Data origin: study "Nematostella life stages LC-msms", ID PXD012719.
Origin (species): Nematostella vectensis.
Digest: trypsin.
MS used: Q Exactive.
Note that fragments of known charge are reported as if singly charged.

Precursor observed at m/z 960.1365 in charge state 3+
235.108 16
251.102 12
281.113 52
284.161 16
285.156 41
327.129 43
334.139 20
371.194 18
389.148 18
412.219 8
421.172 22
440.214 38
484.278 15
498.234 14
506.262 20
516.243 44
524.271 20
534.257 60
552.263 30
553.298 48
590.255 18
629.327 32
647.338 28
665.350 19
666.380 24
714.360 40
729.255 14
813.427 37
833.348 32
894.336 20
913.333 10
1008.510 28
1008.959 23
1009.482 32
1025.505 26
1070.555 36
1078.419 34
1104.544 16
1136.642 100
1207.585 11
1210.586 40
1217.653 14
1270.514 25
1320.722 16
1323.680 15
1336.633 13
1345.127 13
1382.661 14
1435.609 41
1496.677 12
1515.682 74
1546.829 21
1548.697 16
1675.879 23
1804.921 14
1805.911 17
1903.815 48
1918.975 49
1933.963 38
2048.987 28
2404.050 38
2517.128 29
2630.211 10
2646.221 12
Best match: YSTSIIPNDIIILNSRPSPEEEEDF
Estimated confidence: 0.90
Next best: none
Modified residues: none | Mass error: -1.5 ppm | Explained intensity: 32% | Measured neutral mass: 2877.388 Da | Residues whose order the peaks leave open: Y1-S2, T3-I5, P7-I10, N14-R16, P17-S18, P19-E23, D24-F25
Assignments: b2 at 251.102 | y2 at 281.113 | int. PND at 327.129 | b3-H2O at 334.139 | b4-H2O at 421.172 | int. IPND at 440.214 | a5 at 524.271 | b5-H2O at 534.257 | b5 at 552.263 | int. PNDII at 553.298 | b6-H2O at 647.338 | b6 at 665.350 | int. PNDIII at 666.380 | int. PEEEED at 729.255 | y7 at 894.336 | y9 at 1078.419 | b10 at 1104.544 | b11 at 1217.653 | y12 at 1435.609 | y13 at 1548.697